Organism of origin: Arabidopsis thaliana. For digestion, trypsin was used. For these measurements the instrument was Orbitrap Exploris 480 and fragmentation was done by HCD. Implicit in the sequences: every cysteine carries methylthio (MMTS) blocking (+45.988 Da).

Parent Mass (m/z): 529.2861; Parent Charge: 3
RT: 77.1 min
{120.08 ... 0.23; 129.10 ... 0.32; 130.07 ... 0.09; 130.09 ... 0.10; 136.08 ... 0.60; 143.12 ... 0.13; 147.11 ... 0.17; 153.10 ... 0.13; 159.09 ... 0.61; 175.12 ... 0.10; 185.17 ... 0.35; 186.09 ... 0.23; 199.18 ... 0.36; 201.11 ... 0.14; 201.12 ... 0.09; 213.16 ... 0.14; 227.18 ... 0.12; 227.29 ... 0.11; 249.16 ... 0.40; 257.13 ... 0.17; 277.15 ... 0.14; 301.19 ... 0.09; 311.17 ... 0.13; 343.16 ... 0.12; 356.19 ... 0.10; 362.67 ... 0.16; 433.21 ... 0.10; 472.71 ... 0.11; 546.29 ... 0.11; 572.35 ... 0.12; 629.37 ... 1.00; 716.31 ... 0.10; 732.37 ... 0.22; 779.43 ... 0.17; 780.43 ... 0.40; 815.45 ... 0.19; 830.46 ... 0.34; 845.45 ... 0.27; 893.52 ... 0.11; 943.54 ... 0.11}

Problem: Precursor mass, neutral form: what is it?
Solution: In daltons, 1584.836, from (m/z − 1.00728) × 3.

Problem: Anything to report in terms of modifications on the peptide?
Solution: No modifications to list.

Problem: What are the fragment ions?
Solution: 175.12 [y1 +R] | 572.35 [y5] | 629.37 [y6 +G] | 815.45 [y7 +W] | 186.09 [b2 +AN] | 257.13 [b3 +A] | 356.19 [b4 +V] | 159.09 [immonium W]

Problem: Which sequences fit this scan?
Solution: ANAVVTNTWGAVNLR, probability 0.99

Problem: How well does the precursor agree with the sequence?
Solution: Against the calculated m/z of 529.2864, the error is -0.5 ppm.

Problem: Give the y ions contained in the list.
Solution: y1, y5, y6 and y7.